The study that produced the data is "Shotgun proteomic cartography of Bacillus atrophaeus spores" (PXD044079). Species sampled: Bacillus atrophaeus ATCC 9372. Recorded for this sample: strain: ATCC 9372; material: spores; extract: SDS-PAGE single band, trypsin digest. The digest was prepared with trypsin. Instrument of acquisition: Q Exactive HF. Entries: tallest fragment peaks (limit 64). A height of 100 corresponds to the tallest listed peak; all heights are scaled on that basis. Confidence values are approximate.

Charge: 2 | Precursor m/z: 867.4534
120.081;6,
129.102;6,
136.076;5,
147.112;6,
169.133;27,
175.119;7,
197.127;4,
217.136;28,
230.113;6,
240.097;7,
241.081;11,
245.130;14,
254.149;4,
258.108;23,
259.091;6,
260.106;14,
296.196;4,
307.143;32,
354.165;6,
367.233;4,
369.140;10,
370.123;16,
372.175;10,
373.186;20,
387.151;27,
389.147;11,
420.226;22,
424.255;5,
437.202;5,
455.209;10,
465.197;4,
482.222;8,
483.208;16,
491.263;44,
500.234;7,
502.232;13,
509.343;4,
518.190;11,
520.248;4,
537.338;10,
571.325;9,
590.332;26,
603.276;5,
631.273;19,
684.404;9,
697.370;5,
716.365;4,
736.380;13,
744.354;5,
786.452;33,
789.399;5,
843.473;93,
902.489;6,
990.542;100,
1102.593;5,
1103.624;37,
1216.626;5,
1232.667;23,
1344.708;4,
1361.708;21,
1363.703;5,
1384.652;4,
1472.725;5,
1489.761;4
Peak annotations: y1 +K at 147.112; y2 +C[+57.0215] at 307.143; y3 +L at 420.226; y4 +A at 491.263; y5 +V at 590.332; y7 +PV at 786.452; y8 +G at 843.473; y9 +F at 990.542; y10 +I at 1103.624; y11 +E at 1232.667; y12 +E at 1361.708; y13 +Q at 1489.761; b2 +LM at 245.130; b3 +Q at 373.186; b4 +E at 502.232; b5 +E at 631.273; b6 +I at 744.354; y1-18 at 129.102; y13-18^2+ at 736.380; a2 at 217.136; a5 at 603.276; a6 at 716.365; internal PV-28 at 169.133; internal PV at 197.127; internal QE-28 at 230.113; internal QE-18 at 240.097; internal EE-18 at 241.081; internal GPV at 254.149; internal QE at 258.108; internal EE at 259.091; internal MQ at 260.106; internal PVV at 296.196; internal EEI-18 at 354.165; internal PVVA at 367.233; internal QEE-18 at 369.140; internal EEI at 372.175; internal QEE at 387.151; internal MQE at 389.147; internal QEEI at 500.234; internal MQEE at 518.190; immonium F at 120.081
Likeliest peptide: LMQEEIFGPVVALC[+57.0215]K
Match confidence: near certain
Competing matches: none
Error: +1.8 ppm
Matched intensity: 83%
Bonds covered: 12 of 14
Observed mass: 1732.892 Da
Stretches of unproven order: L1-M2, P9-V10